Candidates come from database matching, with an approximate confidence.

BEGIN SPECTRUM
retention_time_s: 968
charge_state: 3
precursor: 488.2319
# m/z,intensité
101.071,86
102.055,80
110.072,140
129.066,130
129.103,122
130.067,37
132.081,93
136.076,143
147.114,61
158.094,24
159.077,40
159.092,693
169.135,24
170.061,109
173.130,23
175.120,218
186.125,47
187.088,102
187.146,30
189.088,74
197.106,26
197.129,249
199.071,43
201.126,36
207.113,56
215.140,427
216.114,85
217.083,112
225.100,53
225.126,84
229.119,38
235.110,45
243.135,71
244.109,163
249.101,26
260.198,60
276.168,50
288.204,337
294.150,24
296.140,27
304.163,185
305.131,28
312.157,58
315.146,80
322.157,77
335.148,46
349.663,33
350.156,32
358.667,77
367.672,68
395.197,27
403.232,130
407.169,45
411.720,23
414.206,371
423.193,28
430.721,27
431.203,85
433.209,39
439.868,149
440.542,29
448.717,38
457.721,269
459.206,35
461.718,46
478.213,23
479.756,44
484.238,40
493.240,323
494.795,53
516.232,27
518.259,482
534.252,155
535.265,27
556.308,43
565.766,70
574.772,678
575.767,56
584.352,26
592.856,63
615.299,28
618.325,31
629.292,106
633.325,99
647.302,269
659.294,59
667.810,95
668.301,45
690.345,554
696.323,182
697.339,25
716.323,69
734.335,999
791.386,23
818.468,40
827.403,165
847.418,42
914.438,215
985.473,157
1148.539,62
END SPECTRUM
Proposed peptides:
* AGWYASHGVTEER | very high
Theoretical neutral mass: 1461.6637 Da | Precursor mass error: +6.9 ppm | Explained intensity: 50% | Cleavages seen: 12 of 12 | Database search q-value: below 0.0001 | Species: Nitratidesulfovibrio vulgaris | Order taken from the database: none
Ion assignments: y1 at 175.120, y2 at 304.163, y3 at 433.209, y4 at 534.252, y5 at 633.325, y6 at 690.345, y7 at 827.403, y7++ at 414.206, y8 at 914.438, y8++ at 457.721, y9 at 985.473, y9++ at 493.240, y10 at 1148.539, y10++ at 574.772, y11++ at 667.810, y12++ at 696.323, b2 at 129.066, b3 at 315.146, b4 at 478.213, y1-NH3 at 158.094, y8-H2O++ at 448.717, y9-H2O++ at 484.238, y10-H2O++ at 565.766, y11-NH3++ at 659.294, a2 at 101.071, internal AS at 159.077, internal VT-CO at 173.130, internal SH-CO at 197.106, internal VT at 201.126, internal YA-CO at 207.113, internal GW-CO at 216.114, internal SH at 225.100, internal YA at 235.110, internal GW at 244.109, imm. E at 102.055, imm. H at 110.072, imm. Y at 136.076, imm. W at 159.092
Probable co-eluting peptide: ELSEDDLR [z=2] - b2 at 243.135, y2 at 288.204, y3 at 403.232, y4 at 518.259, y5 at 647.302, y6 at 734.335, y7 at 847.418

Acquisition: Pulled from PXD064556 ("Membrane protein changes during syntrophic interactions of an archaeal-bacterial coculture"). Species in the dataset: Nitratidesulfovibrio vulgaris str. Hildenborough and Methanococcus maripaludis S2. Sample conditions: material: whole cells; medium: CCMA medium, anaerobic, 37 °C; time: stationary phase. Protease: trypsin. Fragmentation: HCD; instrument: Orbitrap Exploris 480.